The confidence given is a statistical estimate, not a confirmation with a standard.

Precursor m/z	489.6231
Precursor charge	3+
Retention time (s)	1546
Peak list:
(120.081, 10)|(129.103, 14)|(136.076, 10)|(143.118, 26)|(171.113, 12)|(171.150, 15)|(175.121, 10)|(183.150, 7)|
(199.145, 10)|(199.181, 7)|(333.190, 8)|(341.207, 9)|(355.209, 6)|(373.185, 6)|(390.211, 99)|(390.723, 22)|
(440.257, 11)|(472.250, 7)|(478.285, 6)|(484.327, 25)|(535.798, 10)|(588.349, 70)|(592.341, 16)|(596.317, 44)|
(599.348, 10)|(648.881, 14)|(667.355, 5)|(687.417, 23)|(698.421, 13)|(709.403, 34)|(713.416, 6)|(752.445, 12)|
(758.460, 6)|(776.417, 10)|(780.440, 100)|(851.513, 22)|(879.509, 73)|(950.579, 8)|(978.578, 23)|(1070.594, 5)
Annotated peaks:
175.121 → y1 +R
333.190 → y3 +TG
390.211 → y4 +G
588.349 → y6 +VV
687.417 → y7 +V
758.460 → y8 +A
648.881 → y13^2+
171.113 → b2 +GI
596.317 → b6
709.403 → b7 +I
355.209 → b7^2+
780.440 → b8 +A
390.723 → b8^2+
879.509 → b9 +V
440.257 → b9^2+
978.578 → b10 +V
373.185 → y4-NH3
472.250 → y5-NH3
143.118 → a2
752.445 → a8
851.513 → a9
950.579 → a10
171.150 → VV-CO internal
199.145 → VV internal
Best match: GIRPGDIAVVVGTGR [99%]
Mods: none
Elemental formula: C63H111N21O19
Error: +7.5 ppm
Neutral mass: 1465.847 Da
Stretches of unproven order: G1-I2, R3-D6, T13-G14

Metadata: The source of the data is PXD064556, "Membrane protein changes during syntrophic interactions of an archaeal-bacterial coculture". The study's record names Nitratidesulfovibrio vulgaris str. Hildenborough and Methanococcus maripaludis S2. Cleaved with trypsin. Recorded with HCD fragmentation (instrument: Orbitrap Exploris 480).